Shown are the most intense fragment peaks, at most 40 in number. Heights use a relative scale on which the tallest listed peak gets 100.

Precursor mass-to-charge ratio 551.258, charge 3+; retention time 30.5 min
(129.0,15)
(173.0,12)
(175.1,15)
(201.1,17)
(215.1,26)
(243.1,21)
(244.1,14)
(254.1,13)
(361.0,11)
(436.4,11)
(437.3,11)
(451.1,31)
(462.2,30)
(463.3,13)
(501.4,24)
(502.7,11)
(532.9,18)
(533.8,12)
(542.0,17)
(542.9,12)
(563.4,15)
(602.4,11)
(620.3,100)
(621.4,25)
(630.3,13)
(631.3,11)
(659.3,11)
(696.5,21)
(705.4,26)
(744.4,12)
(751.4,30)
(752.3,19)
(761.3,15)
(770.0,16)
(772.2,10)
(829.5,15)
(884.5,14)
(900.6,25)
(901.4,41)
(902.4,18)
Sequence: LEGKDDNEMGTTSVR
Estimated probability: 0.99
Formula: C65H110N20O28S | Calculated mass: 1650.7519 Da | Matched intensity: 56% | Bond coverage: 8 of 14 | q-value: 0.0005 | Residues the ladder does not order: G3-N7, T12-V14
Peaks accounted for: 620.3 = y6; 901.4 = b8; 451.1 = b8++; 462.2 = y4; 751.4 = y7; 705.4 = y13++; 215.1 = a2; 621.4 = y6 13C; 696.5 = y13-H2O++; 243.1 = b2; 902.4 = b8 13C; 770.0 = y14++; 175.1 = y1; 563.4 = y5; 630.3 = a6; 772.2 = b7

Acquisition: The digestion used trypsin. Instrument: Orbitrap Fusion; fragmentation: HCD. Fragment tolerance: 0.5 m/z.